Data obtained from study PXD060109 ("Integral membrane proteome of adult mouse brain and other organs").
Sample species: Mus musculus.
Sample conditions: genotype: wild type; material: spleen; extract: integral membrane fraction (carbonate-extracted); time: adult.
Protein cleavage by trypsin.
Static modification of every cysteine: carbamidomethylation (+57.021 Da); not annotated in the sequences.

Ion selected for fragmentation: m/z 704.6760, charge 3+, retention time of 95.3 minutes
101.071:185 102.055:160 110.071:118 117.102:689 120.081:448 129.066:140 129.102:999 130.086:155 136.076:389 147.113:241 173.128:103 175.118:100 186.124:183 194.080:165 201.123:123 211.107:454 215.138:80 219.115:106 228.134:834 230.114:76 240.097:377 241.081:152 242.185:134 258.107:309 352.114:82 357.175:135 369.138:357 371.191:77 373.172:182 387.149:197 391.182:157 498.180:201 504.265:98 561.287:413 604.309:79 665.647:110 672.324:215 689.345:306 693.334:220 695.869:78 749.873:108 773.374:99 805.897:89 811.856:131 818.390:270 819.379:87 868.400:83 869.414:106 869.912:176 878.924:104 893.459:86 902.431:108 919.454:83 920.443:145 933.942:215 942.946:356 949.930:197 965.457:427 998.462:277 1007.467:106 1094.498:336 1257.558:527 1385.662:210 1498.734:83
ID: VQEQELKYEFEQGLS[+27.9949]EK
Estimated confidence: 90%
Alternatives: none
Modifications: formylation on S15; Elemental formula: C93H142N22O34; Monoisotopic mass: 2111.0059 Da; Backbone bonds with an ion: 13 of 16; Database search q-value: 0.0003; Neutral mass: 2111.006 Da
Assigned peaks:
129.102 y1-H2O
228.134 b2
1257.558 y10
211.107 b2-NH3
120.081 imm. F
965.457 y8
561.287 y5
136.076 imm. Y
240.097 internal-QE-H2O
369.138 internal-EQE-H2O
942.946 y15++
1094.498 y9
258.107 internal-QE
689.345 y6
998.462 y16-NH3++
818.390 y7
147.113 y1
693.334 y11++
672.324 y6-NH3
933.942 y15-H2O++
1385.662 y11
387.149 internal-EQE
101.071 imm. Q
373.172 y3-H2O
869.912 y14-NH3++
102.055 imm. E
391.182 y3
130.086 y1-NH3
357.175 b3
242.185 internal-LK
749.873 y12++
869.414 y14-H2O++
504.265 y4
1498.734 y12
371.191 internal-QEL
230.114 internal-QE-CO